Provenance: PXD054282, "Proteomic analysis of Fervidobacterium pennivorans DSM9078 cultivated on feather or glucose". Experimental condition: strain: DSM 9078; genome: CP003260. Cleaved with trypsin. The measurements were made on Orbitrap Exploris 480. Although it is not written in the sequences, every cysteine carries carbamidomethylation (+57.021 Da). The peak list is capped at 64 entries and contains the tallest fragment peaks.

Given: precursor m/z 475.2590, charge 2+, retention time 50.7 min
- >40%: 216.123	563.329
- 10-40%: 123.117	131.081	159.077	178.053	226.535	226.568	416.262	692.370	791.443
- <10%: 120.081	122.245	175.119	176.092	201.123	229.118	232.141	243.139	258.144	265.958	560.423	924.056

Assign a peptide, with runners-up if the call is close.
1) SAVEFAIGR (99%)

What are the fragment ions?
175.119: y(1), 232.141: y(2), 416.262: y(4), 563.329: y(5), 692.370: y(6), 791.443: y(7), 159.077: b(2), 258.144: b(3), 131.081: a(2), 201.123: internal VE-CO, 229.118: internal VE, 120.081: imm(F)